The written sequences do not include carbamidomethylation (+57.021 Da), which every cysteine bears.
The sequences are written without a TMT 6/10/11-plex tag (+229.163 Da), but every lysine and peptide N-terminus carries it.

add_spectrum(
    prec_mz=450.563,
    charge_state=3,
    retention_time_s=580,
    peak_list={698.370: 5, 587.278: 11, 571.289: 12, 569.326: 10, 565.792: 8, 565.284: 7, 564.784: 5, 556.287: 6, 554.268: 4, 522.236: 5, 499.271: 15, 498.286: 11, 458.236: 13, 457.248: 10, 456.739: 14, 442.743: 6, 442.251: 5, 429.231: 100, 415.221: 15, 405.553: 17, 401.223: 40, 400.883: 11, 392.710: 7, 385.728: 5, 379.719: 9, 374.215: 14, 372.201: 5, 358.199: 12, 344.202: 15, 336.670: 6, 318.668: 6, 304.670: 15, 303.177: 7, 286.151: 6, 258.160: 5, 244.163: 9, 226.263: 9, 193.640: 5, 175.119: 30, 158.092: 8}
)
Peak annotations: 175.119 -> y1 +R, 303.177 -> y2 +Q, 374.215 -> y3 +A, 193.640 -> b1++ +R, 258.160 -> b2++ +E, 358.199 -> b4++ +AE, 415.221 -> b5++ +N, 158.092 -> y1-NH3, 286.151 -> y2-NH3, 457.248 -> y4-CH4SO, 571.289 -> y5-CH4SO, 498.286 -> b2-NH3, 569.326 -> b3-NH3, 698.370 -> b4-NH3, 429.231 -> precursor-CH4SO+++
Possible peptides: {"REAENM(ox)AQR": 0.99}
Elemental formula: C50[13C]4H93N18[15N]O19S
Theoretical neutral mass: 1348.6720 Da
Share of listed intensity explained: 50%
Bond coverage: 7 of 8
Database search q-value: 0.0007
Organism: Homo sapiens
Measured neutral mass: 1348.667 Da

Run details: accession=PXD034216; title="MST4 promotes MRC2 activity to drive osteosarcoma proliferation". The sample analysed here came from Homo sapiens. Experimental condition: strain: SaOS-2; material: osteosarcoma cells; tmt mix: MST4 overexpression and empty vector control, three replicates each. The peptides come from proteins digested with trypsin. Acquisition details: instrument Orbitrap Fusion, fragmentation HCD.